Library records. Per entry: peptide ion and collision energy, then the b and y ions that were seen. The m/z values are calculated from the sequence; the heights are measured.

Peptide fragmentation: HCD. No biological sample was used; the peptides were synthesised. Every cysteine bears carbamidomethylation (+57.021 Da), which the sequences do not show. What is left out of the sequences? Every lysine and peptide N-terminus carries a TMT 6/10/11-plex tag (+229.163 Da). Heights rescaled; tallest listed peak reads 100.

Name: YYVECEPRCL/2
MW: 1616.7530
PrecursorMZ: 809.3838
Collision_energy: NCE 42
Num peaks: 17
132.102 1 y1+
292.133 25 y2+
393.234 58 b1+
448.234 3 y3+
545.286 100 y4+
556.297 56 b2+
655.365 31 b3+
663.821 3 b8++
674.329 3 y5+
784.408 37 b4+
834.360 13 y6+
944.439 15 b5+
963.402 6 y7+
1062.471 7 y8+
1073.481 13 b6+
1170.534 2 b7+
1225.534 10 y9+

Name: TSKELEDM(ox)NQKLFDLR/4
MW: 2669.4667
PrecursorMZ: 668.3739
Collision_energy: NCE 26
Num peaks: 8
175.119 4 y1+
288.203 100 y2+
452.779 2 b4++
573.842 2 b6++
631.356 22 b7++
705.392 11 y9++
795.098 93 b14+++
832.792 2 b15+++

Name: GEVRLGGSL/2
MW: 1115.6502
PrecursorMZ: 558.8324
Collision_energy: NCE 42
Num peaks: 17
132.102 48 y1+
219.134 60 y2+
276.155 6 y3+
287.192 16 b1+
333.177 7 y4+
336.206 63 b4++
392.748 3 b5++
416.234 100 b2+
421.258 5 b6++
446.261 6 y5+
449.769 11 b7++
493.285 24 b8++
515.303 42 b3+
602.362 7 y6+
671.404 1 b4+
701.430 42 y7+
830.473 6 y8+

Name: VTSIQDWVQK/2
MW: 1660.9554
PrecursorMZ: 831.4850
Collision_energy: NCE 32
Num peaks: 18
329.239 74 b1+
376.276 59 y1+
430.286 31 b2+
504.334 70 y2+
517.318 42 b3+
603.403 35 y3+
630.402 32 b4+
758.461 24 b5+
789.482 87 y4+
873.488 100 b6+
904.509 24 y5+
1032.568 30 y6+
1059.567 24 b7+
1145.652 10 y7+
1158.636 21 b8+
1232.684 14 y8+
1286.694 10 b9+
1333.731 30 y9+

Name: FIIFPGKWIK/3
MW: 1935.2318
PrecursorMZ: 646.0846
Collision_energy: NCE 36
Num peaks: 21
376.276 65 y1+
377.239 71 b1+
489.360 26 y2+
490.323 55 b2+
516.852 6 y4++
545.363 6 y5++
593.889 100 y6++
603.407 65 b3+
631.407 31 b7++
667.423 53 y7++
675.439 27 y3+
723.966 42 y8++
724.447 53 b8++
750.475 47 b4+
780.508 42 y9++
780.989 45 b9++
904.549 5 b6+
1089.719 8 y5+
1186.771 44 y6+
1333.840 13 y7+
1446.924 3 y8+

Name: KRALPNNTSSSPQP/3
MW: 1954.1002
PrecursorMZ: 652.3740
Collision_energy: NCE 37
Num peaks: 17
116.071 100 y1+
244.129 2 y2+
341.182 14 y3+
372.268 1 b2++
407.787 2 b3++
428.214 1 y4+
464.329 10 b4++
569.877 8 b6++
626.898 22 b7++
677.422 17 b8++
720.938 33 b9++
764.454 59 b10++
807.970 96 b11++
814.566 1 b3+
856.496 7 b12++
920.526 35 b13++
927.650 7 b4+

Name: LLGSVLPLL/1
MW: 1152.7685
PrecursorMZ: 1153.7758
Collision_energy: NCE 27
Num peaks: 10
342.239 3 y3+
343.254 4 b1+
456.338 9 b2+
513.360 4 b3+
600.392 8 b4+
699.460 35 b5+
811.529 2 y8+
812.544 100 b6+
909.597 5 b7+
1022.681 17 b8+

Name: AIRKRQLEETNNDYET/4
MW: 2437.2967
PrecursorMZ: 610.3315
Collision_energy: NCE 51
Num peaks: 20
120.066 100 y1+
249.108 3 y2+
285.700 3 b3++
301.207 23 b1+
361.922 5 b5+++
404.608 4 b6+++
414.291 10 b2+
442.303 5 b7+++
464.329 4 b4++
485.317 14 b8+++
528.331 10 b9+++
562.014 4 b10+++
570.393 6 b3+
600.028 12 b11+++
606.409 2 b6++
638.042 5 b12+++
727.472 3 b8++
791.993 4 b9++
842.517 2 b10++
899.539 3 b11++

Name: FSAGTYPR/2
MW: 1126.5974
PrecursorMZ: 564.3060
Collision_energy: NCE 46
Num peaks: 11
175.119 63 y1+
272.172 58 y2+
377.239 47 b1+
435.235 13 y3+
464.271 53 b2+
535.308 47 b3+
592.329 100 b4+
664.341 13 y6+
693.377 58 b5+
751.373 23 y7+
856.440 5 b6+

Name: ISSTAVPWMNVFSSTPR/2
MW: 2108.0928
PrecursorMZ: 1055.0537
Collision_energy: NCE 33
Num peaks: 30
175.119 5 y1+
272.172 10 y2+
343.254 29 b1+
373.219 2 y3+
430.286 13 b2+
460.251 3 y4+
517.318 10 b3+
547.283 4 y5+
618.366 25 b4+
689.403 72 b5+
694.352 6 y6+
788.472 76 b6+
793.420 3 y7+
885.524 1 b7+
907.463 5 y8+
1038.504 6 y9+
1071.604 5 b8+
1202.644 2 b9+
1224.583 5 y10+
1316.687 3 b10+
1321.636 100 y11+
1415.755 3 b11+
1420.704 13 y12+
1491.741 12 y13+
1592.789 7 y14+
1649.856 1 b13+
1679.821 9 y15+
1736.888 2 b14+
1766.853 27 y16+
1934.988 2 b16+

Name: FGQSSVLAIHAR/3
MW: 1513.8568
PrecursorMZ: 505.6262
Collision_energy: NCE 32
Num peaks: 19
175.119 16 y1+
192.111 10 y3++
246.156 9 y2+
248.653 10 y4++
284.172 13 y5++
340.714 27 y6++
377.239 4 b1+
383.215 35 y3+
434.260 9 b2+
562.319 27 b3+
567.336 99 y5+
649.351 35 b4+
680.420 100 y6+
736.383 59 b5+
835.451 61 b6+
866.521 8 y8+
948.535 7 b7+
1019.572 7 b8+
1132.656 3 b9+